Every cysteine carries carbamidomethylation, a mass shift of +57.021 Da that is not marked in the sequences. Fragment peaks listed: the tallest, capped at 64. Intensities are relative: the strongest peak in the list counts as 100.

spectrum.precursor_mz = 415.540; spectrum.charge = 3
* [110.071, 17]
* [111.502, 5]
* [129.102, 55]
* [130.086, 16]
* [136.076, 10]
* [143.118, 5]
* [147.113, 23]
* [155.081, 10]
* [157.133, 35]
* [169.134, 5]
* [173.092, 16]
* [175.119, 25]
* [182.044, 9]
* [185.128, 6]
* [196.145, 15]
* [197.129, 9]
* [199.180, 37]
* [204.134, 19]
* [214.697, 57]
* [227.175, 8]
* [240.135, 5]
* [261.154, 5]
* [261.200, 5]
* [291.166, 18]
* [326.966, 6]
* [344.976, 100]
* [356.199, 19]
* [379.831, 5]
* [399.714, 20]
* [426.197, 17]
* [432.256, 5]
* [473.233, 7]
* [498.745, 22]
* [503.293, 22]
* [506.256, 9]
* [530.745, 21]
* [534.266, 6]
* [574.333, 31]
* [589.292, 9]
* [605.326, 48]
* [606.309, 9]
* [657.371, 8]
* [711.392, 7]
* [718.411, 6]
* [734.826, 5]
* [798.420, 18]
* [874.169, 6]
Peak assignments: 175.119: y1, 432.256: y4, 503.293: y5, 574.333: y6, 711.392: y7, 356.199: y7^2+, 798.420: y8, 399.714: y8^2+, 473.233: y9^2+, 530.745: y10^2+, 185.128: b2, 498.745: y10-CH4SO^2+, 157.133: a2, 110.071: Imm-H
Shortlist:
  ALDM(+15.99)SHAASAVR, probability 99%
Modifications: oxidation on M4; Matched intensity: 31%; Bonds covered: 8 of 11; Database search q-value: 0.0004; Neutral mass: 1243.598 Da; Order taken from the database: A1-L2, S9-V11

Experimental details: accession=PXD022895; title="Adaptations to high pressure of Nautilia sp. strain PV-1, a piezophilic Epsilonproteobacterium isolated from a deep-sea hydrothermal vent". Sample source (organism): Nautilia sp. PV-1. The sample: strain: PV-1; material: cells; genome: NZ_CP026530. Cleaved with trypsin. Spectra from Q Exactive HF.